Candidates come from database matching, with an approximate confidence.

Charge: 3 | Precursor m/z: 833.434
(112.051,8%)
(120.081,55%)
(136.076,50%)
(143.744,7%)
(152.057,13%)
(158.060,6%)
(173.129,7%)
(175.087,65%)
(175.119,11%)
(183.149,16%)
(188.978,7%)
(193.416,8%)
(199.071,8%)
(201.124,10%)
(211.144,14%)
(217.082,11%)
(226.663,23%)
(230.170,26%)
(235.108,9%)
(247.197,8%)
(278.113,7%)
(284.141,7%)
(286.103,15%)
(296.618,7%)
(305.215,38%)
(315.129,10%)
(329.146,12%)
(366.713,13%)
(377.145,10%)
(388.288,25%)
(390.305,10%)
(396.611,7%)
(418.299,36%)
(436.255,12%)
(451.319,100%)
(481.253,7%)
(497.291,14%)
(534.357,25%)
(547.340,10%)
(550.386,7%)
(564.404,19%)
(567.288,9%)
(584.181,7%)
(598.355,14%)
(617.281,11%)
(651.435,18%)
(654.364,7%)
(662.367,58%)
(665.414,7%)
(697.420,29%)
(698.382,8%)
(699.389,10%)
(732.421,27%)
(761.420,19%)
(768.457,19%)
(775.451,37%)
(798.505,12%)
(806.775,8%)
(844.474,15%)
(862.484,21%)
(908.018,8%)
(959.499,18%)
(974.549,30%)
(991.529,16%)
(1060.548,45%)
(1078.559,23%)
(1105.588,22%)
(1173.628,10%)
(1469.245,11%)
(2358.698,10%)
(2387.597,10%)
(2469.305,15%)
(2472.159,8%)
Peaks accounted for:
120.081 → immonium F
136.076 → immonium Y
305.215 → tag ion
329.146 → int VND
377.145 → int NDF
390.305 → a1
418.299 → b1
451.319 → y1
534.357 → y2-CH4SO
547.340 → b2
598.355 → y2
662.367 → b3
697.420 → y3-CH4SO
761.420 → y3
768.457 → y4-CH4SO
775.451 → b4
844.474 → b5-H2O
862.484 → b5
991.529 → b6
1060.548 → b7-H2O
1078.559 → b7
1173.628 → b8-H2O
Shortlist:
* (+304.21)-LEDLSESIVNDFAYM(+15.99)K(+304.21) - 99%
Formula: C99[13C]14H178N20[15N]4O36S; Calculated monoisotopic mass: 2497.2907 Da; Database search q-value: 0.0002; Protein: Transmembrane emp24 domain-containing protein 10 (TMED10, P49755); Position in protein: 154-169

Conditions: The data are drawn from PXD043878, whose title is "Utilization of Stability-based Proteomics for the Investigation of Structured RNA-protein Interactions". The sample analysed here came from Homo sapiens. Recorded for this sample: strain: LNCaP; material: nuclear lysate. Proteins were cut into peptides with trypsin. Which instrument and fragmentation? Orbitrap Exploris 480 and HCD.